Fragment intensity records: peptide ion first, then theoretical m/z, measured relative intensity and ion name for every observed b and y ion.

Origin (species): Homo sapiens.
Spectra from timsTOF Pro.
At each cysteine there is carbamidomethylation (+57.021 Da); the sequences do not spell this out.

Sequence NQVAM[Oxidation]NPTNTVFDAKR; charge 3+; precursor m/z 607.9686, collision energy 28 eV
    243.109 | 26 b2
    303.214 | 29 y2
    318.677 | 30 y5^2+
    342.177 | 87 b3
    368.211 | 25 y6^2+
    374.251 | 10 y3
    413.214 | 35 b4
    418.735 | 25 y7^2+
    489.278 | 19 y4
    526.280 | 26 y9^2+
    560.250 | 36 b5
    574.807 | 100 y10^2+
    631.828 | 34 y11^2+
    636.346 | 26 y5
    674.293 | 57 b6
    705.346 | 23 y12^2+
    735.415 | 13 y6
    740.864 | 20 y13^2+
    790.398 | 22 y14^2+
    836.462 | 96 y7
    854.428 | 28 y15^2+
    872.393 | 10 b8
    950.505 | 43 y8
    986.436 | 23 b9
    1051.553 | 22 y9
    1087.484 | 5 b10
    1148.606 | 26 y10
    1186.552 | 16 b11
    1262.649 | 14 y11
    1409.684 | 12 y12

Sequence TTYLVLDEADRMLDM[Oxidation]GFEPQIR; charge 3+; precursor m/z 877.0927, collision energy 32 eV
    366.166 | 55 b3
    416.262 | 67 y3
    479.250 | 74 b4
    513.314 | 55 y4
    554.758 | 79 y9^2+
    578.318 | 100 b5
    611.300 | 95 y10^2+
    639.322 | 74 b11^2+
    642.357 | 81 y5
    691.403 | 57 b6
    761.385 | 65 b13^2+
    789.425 | 48 y6
    846.447 | 25 y7
    847.903 | 60 y14^2+
    892.416 | 70 b15^2+
    912.424 | 53 y15^2+
    920.926 | 63 b16^2+
    969.938 | 31 y16^2+
    1026.480 | 88 y17^2+
    1058.982 | 39 b18^2+
    1076.014 | 48 y18^2+
    1108.509 | 86 y9
    1132.556 | 65 y19^2+

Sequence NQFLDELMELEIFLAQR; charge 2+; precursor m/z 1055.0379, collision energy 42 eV
    303.178 | 100 y2
    374.215 | 64 y3
    618.288 | 98 b5
    634.367 | 41 y5
    747.331 | 79 b6
    747.451 | 56 y6
    860.415 | 59 b7
    989.578 | 36 y8

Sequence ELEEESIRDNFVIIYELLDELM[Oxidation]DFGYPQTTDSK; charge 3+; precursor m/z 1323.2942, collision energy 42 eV
    349.172 | 34 y3
    450.219 | 17 y4
    551.257 | 24 b9^2+
    551.267 | 37 y5
    679.326 | 36 y6
    776.378 | 100 y7
    939.442 | 39 y8
    994.961 | 9 y17^2+
    996.463 | 34 y9
    1047.026 | 22 b17^2+
    1101.506 | 34 b9
    1103.568 | 21 b18^2+
    1143.532 | 7 y10
    1258.559 | 26 y11
    1282.144 | 22 b21^2+
    1303.633 | 24 y22^2+
    1355.662 | 43 b22^2+
    1362.617 | 23 b11
    1491.702 | 30 y25^2+
    1596.752 | 19 b26^2+

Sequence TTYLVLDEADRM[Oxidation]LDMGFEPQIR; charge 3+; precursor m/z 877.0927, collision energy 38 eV
    203.103 | 42 b2
    366.166 | 36 b3
    479.250 | 31 b4
    513.314 | 37 y4
    546.761 | 55 y9^2+
    578.318 | 33 b5
    642.357 | 59 y5
    691.403 | 38 b6
    789.425 | 30 y6
    806.429 | 15 b7
    812.385 | 59 y13^2+
    826.895 | 35 b14^2+
    846.447 | 15 y7
    847.903 | 44 y14^2+
    892.416 | 36 b15^2+
    912.424 | 100 y15^2+
    969.938 | 92 y16^2+
    977.487 | 32 y8
    994.461 | 61 b17^2+
    1026.480 | 44 y17^2+
    1076.014 | 71 y18^2+
    1092.514 | 28 y9
    1132.556 | 53 y19^2+
    1205.598 | 24 y10
    1214.088 | 62 y20^2+
    1264.612 | 31 y21^2+

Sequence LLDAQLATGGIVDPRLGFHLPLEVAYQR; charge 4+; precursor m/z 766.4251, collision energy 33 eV
    227.175 | 27 b2
    342.202 | 84 b3
    383.198 | 49 y6^2+
    413.239 | 54 b4
    466.241 | 68 y3
    488.267 | 83 y8^2+
    537.278 | 57 y4
    541.298 | 90 b5
    636.346 | 36 y5
    654.382 | 51 b6
    725.419 | 47 b7
    765.389 | 19 y6
    826.467 | 32 b8
    878.473 | 44 y7
    883.488 | 99 b9
    898.502 | 94 y15^2+
    940.510 | 62 b10
    956.015 | 84 y16^2+
    975.526 | 58 y8
    1005.550 | 48 y17^2+
    1044.584 | 100 b20^2+
    1088.610 | 26 y9
    1090.602 | 49 y19^2+
    1119.113 | 51 y20^2+
    1169.637 | 42 y21^2+
    1205.156 | 32 y22^2+
    1267.689 | 22 b13
    1429.759 | 12 y12

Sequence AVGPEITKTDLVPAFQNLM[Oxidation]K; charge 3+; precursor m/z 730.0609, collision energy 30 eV
    294.148 | 52 y2
    407.232 | 45 y3
    482.750 | 72 y8^2+
    506.769 | 59 b10^2+
    563.311 | 100 b11^2+
    567.314 | 55 b6
    612.845 | 75 b12^2+
    661.372 | 69 b13^2+
    696.890 | 59 b14^2+
    796.402 | 41 y6
    811.435 | 76 y14^2+
    867.439 | 47 y7
    964.492 | 18 y8
    1009.535 | 17 y18^2+
    1012.531 | 32 b10
    1125.615 | 34 b11
    1224.683 | 30 b12

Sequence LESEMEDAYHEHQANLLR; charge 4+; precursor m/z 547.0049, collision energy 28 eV
    243.134 | 32 b2
    288.203 | 43 y2
    401.287 | 10 y3
    426.246 | 46 y7^2+
    515.330 | 58 y4
    559.297 | 88 y9^2+
    586.367 | 34 y5
    590.249 | 30 b5
    640.828 | 65 y10^2+
    676.347 | 72 y11^2+
    714.426 | 36 y6
    733.860 | 100 y12^2+
    798.382 | 78 y13^2+
    851.485 | 51 y7
    863.902 | 69 y14^2+
    928.423 | 34 y15^2+
    971.939 | 46 y16^2+
    980.527 | 17 y8
    1117.586 | 42 y9

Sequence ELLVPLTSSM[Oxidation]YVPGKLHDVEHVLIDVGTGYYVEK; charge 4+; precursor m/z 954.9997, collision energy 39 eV
    243.134 | 87 b2
    356.218 | 67 b3
    455.286 | 77 b4
    766.471 | 65 b7
    853.503 | 44 b8
    916.441 | 100 y8
    1130.536 | 24 y10
    1243.620 | 37 y11
    1439.228 | 98 y25^2+